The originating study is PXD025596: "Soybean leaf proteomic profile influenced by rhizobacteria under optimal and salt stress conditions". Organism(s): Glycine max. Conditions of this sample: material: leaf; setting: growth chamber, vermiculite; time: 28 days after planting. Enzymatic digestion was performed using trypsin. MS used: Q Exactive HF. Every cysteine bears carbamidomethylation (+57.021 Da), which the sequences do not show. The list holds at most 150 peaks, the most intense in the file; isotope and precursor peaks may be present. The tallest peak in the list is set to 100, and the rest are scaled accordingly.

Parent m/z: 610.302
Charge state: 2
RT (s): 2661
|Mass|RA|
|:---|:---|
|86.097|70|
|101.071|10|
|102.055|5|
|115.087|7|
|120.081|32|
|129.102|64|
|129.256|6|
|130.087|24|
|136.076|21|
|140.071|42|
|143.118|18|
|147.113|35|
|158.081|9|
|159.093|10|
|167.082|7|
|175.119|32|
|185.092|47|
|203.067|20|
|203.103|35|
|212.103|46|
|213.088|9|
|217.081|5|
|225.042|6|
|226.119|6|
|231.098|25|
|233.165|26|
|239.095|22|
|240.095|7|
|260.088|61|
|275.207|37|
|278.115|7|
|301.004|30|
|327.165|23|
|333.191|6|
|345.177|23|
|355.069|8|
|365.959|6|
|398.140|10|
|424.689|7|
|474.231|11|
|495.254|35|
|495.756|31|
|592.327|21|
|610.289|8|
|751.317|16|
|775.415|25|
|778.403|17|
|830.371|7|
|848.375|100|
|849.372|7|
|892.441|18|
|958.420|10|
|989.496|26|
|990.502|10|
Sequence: ETPNWTTDKK (99%)
Modified residues: none | Molecular formula: C53H82N14O19 | Calculated mass: 1218.5881 Da | Explained intensity: 38% | Bond coverage: 7 of 9 | Order taken from the database: E1-T2
Interpreted peaks: a1 at 102.055 | y1-H2O at 129.102 | y1-NH3 at 130.087 | y1 at 147.113 | imm(W) at 159.093 | a2 at 203.103 | b2-H2O at 213.088 | b2 at 231.098 | y2 at 275.207 | TDK-H2O internal at 327.165 | TDK internal at 345.177 | y8^2 at 495.254 | y8^2 M+1 at 495.756 | y5 at 592.327 | y6 at 778.403 | b7 at 830.371 | y7 at 892.441 | y8 at 989.496 | y8 M+1 at 990.502